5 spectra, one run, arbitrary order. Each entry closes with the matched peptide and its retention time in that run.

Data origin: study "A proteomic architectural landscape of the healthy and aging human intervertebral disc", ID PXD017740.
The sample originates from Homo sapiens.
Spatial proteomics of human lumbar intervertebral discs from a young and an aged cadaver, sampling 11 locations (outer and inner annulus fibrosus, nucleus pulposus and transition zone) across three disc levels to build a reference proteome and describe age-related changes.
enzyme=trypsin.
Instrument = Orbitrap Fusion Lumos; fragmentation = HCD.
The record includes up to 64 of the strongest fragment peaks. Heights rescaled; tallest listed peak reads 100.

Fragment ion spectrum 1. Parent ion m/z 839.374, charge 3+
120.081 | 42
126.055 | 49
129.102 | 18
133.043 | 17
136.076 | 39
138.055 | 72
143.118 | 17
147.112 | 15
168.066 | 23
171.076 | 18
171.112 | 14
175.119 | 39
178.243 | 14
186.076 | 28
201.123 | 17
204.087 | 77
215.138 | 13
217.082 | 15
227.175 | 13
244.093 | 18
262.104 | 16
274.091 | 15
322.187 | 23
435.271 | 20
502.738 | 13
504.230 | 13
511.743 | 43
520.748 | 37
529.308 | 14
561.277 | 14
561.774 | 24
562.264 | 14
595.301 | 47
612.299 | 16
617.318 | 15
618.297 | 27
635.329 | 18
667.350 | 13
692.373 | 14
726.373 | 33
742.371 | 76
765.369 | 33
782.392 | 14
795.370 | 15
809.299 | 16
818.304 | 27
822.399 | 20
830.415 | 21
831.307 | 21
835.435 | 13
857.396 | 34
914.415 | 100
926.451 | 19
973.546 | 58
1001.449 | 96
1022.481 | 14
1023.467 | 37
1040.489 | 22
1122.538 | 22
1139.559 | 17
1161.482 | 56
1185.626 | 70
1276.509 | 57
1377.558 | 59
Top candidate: QQQHLFGSNVTDC[Carbamidomethyl]SGN[Deamidated]FC[Carbamidomethyl]LFR (confidence 99%)
Fragment matches:
120.081 | 42 "Imm-F"
126.055 | 49 "none"
129.102 | 18 "none"
133.043 | 17 "Imm-C(cam)"
136.076 | 39 "none"
138.055 | 72 "none"
143.118 | 17 "none"
147.112 | 15 "none"
168.066 | 23 "none"
171.076 | 18 "none"
171.112 | 14 "none"
175.119 | 39 "y1"
178.243 | 14 "none"
186.076 | 28 "none"
201.123 | 17 "internal VT"
204.087 | 77 "none"
215.138 | 13 "none"
217.082 | 15 "internal TD"
227.175 | 13 "none"
244.093 | 18 "none"
262.104 | 16 "none"
274.091 | 15 "none"
322.187 | 23 "y2"
435.271 | 20 "y3"
502.738 | 13 "none"
504.230 | 13 "b4-H2O"
511.743 | 43 "b9-H2O^2"
520.748 | 37 "b9^2"
529.308 | 14 "none"
561.277 | 14 "b10-H2O^2"
561.774 | 24 "b10-NH3^2"
562.264 | 14 "none"
595.301 | 47 "y4"
612.299 | 16 "b11-NH3^2"
617.318 | 15 "b5-H2O"
618.297 | 27 "b5-NH3"
635.329 | 18 "b5"
667.350 | 13 "none"
692.373 | 14 "none"
726.373 | 33 "none"
742.371 | 76 "y5"
765.369 | 33 "b6-NH3"
782.392 | 14 "b6"
795.370 | 15 "none"
809.299 | 16 "none"
818.304 | 27 "none"
822.399 | 20 "none"
830.415 | 21 "none"
831.307 | 21 "none"
835.435 | 13 "none"
857.396 | 34 "y6"
914.415 | 100 "y7"
926.451 | 19 "b8"
973.546 | 58 "none"
1001.449 | 96 "y8"
1022.481 | 14 "b9-H2O"
1023.467 | 37 "b9-NH3"
1040.489 | 22 "b9"
1122.538 | 22 "b10-NH3"
1139.559 | 17 "b10"
1161.482 | 56 "y9"
1185.626 | 70 "none"
1276.509 | 57 "y10"
1377.558 | 59 "y11"
Retention time: 114.3 min

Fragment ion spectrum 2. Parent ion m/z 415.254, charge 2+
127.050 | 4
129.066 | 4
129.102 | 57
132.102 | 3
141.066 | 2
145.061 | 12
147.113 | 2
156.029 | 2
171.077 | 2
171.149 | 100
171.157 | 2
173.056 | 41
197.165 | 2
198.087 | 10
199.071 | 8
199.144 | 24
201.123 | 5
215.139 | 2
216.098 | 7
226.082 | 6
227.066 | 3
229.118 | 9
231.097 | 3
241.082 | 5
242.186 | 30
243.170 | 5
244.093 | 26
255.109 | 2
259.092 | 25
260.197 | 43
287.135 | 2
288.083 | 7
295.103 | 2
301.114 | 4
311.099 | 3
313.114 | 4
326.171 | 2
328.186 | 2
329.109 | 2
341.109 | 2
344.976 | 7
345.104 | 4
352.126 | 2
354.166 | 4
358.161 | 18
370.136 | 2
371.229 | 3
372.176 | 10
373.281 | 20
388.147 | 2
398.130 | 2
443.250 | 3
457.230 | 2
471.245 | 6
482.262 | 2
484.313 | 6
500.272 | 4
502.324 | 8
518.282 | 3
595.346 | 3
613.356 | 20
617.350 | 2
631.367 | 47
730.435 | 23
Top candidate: VVEELKL (confidence 99%)
Fragment matches:
127.050 | 4 "none"
129.066 | 4 "none"
129.102 | 57 "none"
132.102 | 3 "y1"
141.066 | 2 "none"
145.061 | 12 "none"
147.113 | 2 "none"
156.029 | 2 "none"
171.077 | 2 "none"
171.149 | 100 "a2"
171.157 | 2 "none"
173.056 | 41 "none"
197.165 | 2 "none"
198.087 | 10 "none"
199.071 | 8 "none"
199.144 | 24 "b2"
201.123 | 5 "internal VE-CO"
215.139 | 2 "none"
216.098 | 7 "none"
226.082 | 6 "none"
227.066 | 3 "none"
229.118 | 9 "internal VE"
231.097 | 3 "internal EE-CO"
241.082 | 5 "internal EE-H2O"
242.186 | 30 "y2-H2O"
243.170 | 5 "y2-NH3"
244.093 | 26 "none"
255.109 | 2 "none"
259.092 | 25 "internal EE"
260.197 | 43 "y2"
287.135 | 2 "none"
288.083 | 7 "none"
295.103 | 2 "none"
301.114 | 4 "none"
311.099 | 3 "none"
313.114 | 4 "none"
326.171 | 2 "none"
328.186 | 2 "b3"
329.109 | 2 "none"
341.109 | 2 "none"
344.976 | 7 "none"
345.104 | 4 "none"
352.126 | 2 "none"
354.166 | 4 "internal EEL-H2O"
358.161 | 18 "internal VEE"
370.136 | 2 "none"
371.229 | 3 "internal ELK"
372.176 | 10 "internal EEL"
373.281 | 20 "y3"
388.147 | 2 "none"
398.130 | 2 "none"
443.250 | 3 "none"
457.230 | 2 "b4"
471.245 | 6 "internal VEEL"
482.262 | 2 "none"
484.313 | 6 "y4-H2O"
500.272 | 4 "internal EELK"
502.324 | 8 "y4"
518.282 | 3 "none"
595.346 | 3 "none"
613.356 | 20 "y5-H2O"
617.350 | 2 "none"
631.367 | 47 "y5"
730.435 | 23 "y6"
Retention time: 61.1 min

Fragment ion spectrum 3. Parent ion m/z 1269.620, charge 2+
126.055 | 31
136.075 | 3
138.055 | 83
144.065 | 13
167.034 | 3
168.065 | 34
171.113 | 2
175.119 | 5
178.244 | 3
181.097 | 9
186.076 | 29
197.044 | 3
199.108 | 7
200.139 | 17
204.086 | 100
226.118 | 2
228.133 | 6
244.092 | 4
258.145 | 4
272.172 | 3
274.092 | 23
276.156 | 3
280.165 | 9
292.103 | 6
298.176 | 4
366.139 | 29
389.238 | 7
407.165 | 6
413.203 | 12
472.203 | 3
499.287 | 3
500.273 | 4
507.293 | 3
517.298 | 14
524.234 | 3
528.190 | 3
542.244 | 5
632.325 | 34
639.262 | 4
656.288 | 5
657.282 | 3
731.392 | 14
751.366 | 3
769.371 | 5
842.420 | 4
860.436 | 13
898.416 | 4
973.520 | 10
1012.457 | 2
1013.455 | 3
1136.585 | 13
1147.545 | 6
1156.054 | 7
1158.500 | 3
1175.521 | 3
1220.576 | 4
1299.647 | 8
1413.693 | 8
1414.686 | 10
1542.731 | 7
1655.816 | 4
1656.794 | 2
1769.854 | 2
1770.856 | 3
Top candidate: NIPTVN[Deamidated]ENLENYYLEVN[Deamidated]QLEK (confidence 90%)
Fragment matches:
126.055 | 31 "none"
136.075 | 3 "Imm-Y"
138.055 | 83 "none"
144.065 | 13 "none"
167.034 | 3 "none"
168.065 | 34 "none"
171.113 | 2 "none"
175.119 | 5 "none"
178.244 | 3 "none"
181.097 | 9 "none"
186.076 | 29 "none"
197.044 | 3 "none"
199.108 | 7 "none"
200.139 | 17 "a2"
204.086 | 100 "none"
226.118 | 2 "none"
228.133 | 6 "b2"
244.092 | 4 "none"
258.145 | 4 "y2-H2O"
272.172 | 3 "none"
274.092 | 23 "none"
276.156 | 3 "y2"
280.165 | 9 "internal PTV-H2O"
292.103 | 6 "none"
298.176 | 4 "internal PTV"
366.139 | 29 "none"
389.238 | 7 "y3"
407.165 | 6 "none"
413.203 | 12 "internal PTVN[Deamidated]"
472.203 | 3 "internal N[Deamidated]ENL"
499.287 | 3 "y4-H2O"
500.273 | 4 "y4-NH3"
507.293 | 3 "b5-H2O"
517.298 | 14 "y4"
524.234 | 3 "none"
528.190 | 3 "none"
542.244 | 5 "internal PTVN[Deamidated]E"
632.325 | 34 "y5"
639.262 | 4 "none"
656.288 | 5 "internal PTVN[Deamidated]EN"
657.282 | 3 "none"
731.392 | 14 "y6"
751.366 | 3 "b7-H2O"
769.371 | 5 "b7"
842.420 | 4 "y7-H2O"
860.436 | 13 "y7"
898.416 | 4 "none"
973.520 | 10 "y8"
1012.457 | 2 "none"
1013.455 | 3 "none"
1136.585 | 13 "y9"
1147.545 | 6 "y19-NH3^2"
1156.054 | 7 "y19^2"
1158.500 | 3 "none"
1175.521 | 3 "none"
1220.576 | 4 "none"
1299.647 | 8 "y10"
1413.693 | 8 "y11"
1414.686 | 10 "y11 M+1"
1542.731 | 7 "y12"
1655.816 | 4 "y13"
1656.794 | 2 "none"
1769.854 | 2 "y14"
1770.856 | 3 "y14 M+1"
Retention time: 132.3 min

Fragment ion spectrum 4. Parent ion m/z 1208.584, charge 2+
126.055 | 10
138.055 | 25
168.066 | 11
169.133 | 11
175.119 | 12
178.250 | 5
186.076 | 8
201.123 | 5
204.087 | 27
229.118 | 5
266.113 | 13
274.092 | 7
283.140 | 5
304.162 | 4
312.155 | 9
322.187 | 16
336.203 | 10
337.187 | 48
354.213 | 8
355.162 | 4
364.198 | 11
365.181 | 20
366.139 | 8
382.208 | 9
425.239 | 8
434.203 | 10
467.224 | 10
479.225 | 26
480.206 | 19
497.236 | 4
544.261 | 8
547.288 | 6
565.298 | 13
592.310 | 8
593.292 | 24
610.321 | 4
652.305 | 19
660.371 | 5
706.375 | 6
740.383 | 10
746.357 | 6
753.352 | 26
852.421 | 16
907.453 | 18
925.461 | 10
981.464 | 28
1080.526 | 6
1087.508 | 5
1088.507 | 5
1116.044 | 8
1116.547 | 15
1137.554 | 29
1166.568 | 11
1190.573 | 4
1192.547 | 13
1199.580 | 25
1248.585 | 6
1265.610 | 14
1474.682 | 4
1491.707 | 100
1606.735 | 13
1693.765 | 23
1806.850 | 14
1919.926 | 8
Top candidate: QGPVN[Deamidated]LLSDPEQGVEVTGQYER (confidence 99%)
Fragment matches:
126.055 | 10 "none"
138.055 | 25 "none"
168.066 | 11 "none"
169.133 | 11 "none"
175.119 | 12 "y1"
178.250 | 5 "none"
186.076 | 8 "none"
201.123 | 5 "internal LS"
204.087 | 27 "none"
229.118 | 5 "internal N[Deamidated]L"
266.113 | 13 "b3-NH3"
274.092 | 7 "none"
283.140 | 5 "b3"
304.162 | 4 "y2"
312.155 | 9 "internal PVN[Deamidated]"
322.187 | 16 "none"
336.203 | 10 "none"
337.187 | 48 "none"
354.213 | 8 "a4"
355.162 | 4 "internal PEQ"
364.198 | 11 "b4-H2O"
365.181 | 20 "b4-NH3"
366.139 | 8 "none"
382.208 | 9 "b4"
425.239 | 8 "internal PVN[Deamidated]L"
434.203 | 10 "none"
467.224 | 10 "y3"
479.225 | 26 "b5-H2O"
480.206 | 19 "b5-NH3"
497.236 | 4 "b5"
544.261 | 8 "none"
547.288 | 6 "none"
565.298 | 13 "none"
592.310 | 8 "b6-H2O"
593.292 | 24 "b6-NH3"
610.321 | 4 "b6"
652.305 | 19 "y5"
660.371 | 5 "none"
706.375 | 6 "b7-NH3"
740.383 | 10 "none"
746.357 | 6 "y13^2"
753.352 | 26 "y6"
852.421 | 16 "y7"
907.453 | 18 "b9-H2O"
925.461 | 10 "b9"
981.464 | 28 "y8"
1080.526 | 6 "y9"
1087.508 | 5 "none"
1088.507 | 5 "none"
1116.044 | 8 "y20^2"
1116.547 | 15 "y20^2 M+1"
1137.554 | 29 "y10"
1166.568 | 11 "none"
1190.573 | 4 "none"
1192.547 | 13 "none"
1199.580 | 25 "prec-H2O^2"
1248.585 | 6 "y11-NH3"
1265.610 | 14 "y11"
1474.682 | 4 "y13-NH3"
1491.707 | 100 "y13"
1606.735 | 13 "y14"
1693.765 | 23 "y15"
1806.850 | 14 "y16"
1919.926 | 8 "y17"
Retention time: 109.0 min

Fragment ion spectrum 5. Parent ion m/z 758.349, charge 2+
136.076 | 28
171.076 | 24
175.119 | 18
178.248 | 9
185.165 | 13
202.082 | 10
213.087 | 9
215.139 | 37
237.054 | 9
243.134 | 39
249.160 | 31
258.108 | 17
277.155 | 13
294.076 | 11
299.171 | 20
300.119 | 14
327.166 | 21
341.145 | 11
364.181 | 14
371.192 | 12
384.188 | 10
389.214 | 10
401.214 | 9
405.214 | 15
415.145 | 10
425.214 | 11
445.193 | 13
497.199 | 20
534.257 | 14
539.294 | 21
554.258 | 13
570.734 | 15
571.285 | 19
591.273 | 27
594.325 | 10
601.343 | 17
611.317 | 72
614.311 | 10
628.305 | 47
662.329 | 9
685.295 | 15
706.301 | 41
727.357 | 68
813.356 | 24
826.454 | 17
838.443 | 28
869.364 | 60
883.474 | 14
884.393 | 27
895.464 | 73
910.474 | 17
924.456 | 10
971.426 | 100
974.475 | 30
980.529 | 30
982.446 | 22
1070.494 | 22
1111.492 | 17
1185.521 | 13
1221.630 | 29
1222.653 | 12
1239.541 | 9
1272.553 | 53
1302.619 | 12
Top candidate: YLQEIYN[Deamidated]SN[Deamidated]NQK (confidence 95%)
Fragment matches:
136.076 | 28 "Imm-Y"
171.076 | 24 "none"
175.119 | 18 "none"
178.248 | 9 "none"
185.165 | 13 "none"
202.082 | 10 "none"
213.087 | 9 "none"
215.139 | 37 "none"
237.054 | 9 "none"
243.134 | 39 "none"
249.160 | 31 "a2"
258.108 | 17 "none"
277.155 | 13 "b2"
294.076 | 11 "none"
299.171 | 20 "none"
300.119 | 14 "none"
327.166 | 21 "none"
341.145 | 11 "none"
364.181 | 14 "none"
371.192 | 12 "none"
384.188 | 10 "none"
389.214 | 10 "y3"
401.214 | 9 "none"
405.214 | 15 "b3"
415.145 | 10 "none"
425.214 | 11 "none"
445.193 | 13 "none"
497.199 | 20 "none"
534.257 | 14 "b4"
539.294 | 21 "none"
554.258 | 13 "none"
570.734 | 15 "none"
571.285 | 19 "none"
591.273 | 27 "y5"
594.325 | 10 "none"
601.343 | 17 "none"
611.317 | 72 "none"
614.311 | 10 "none"
628.305 | 47 "none"
662.329 | 9 "none"
685.295 | 15 "none"
706.301 | 41 "y6"
727.357 | 68 "none"
813.356 | 24 "none"
826.454 | 17 "none"
838.443 | 28 "none"
869.364 | 60 "y7"
883.474 | 14 "none"
884.393 | 27 "none"
895.464 | 73 "none"
910.474 | 17 "none"
924.456 | 10 "none"
971.426 | 100 "none"
974.475 | 30 "none"
980.529 | 30 "none"
982.446 | 22 "y8"
1070.494 | 22 "none"
1111.492 | 17 "y9"
1185.521 | 13 "none"
1221.630 | 29 "none"
1222.653 | 12 "none"
1239.541 | 9 "y10"
1272.553 | 53 "none"
1302.619 | 12 "none"
Retention time: 48.0 min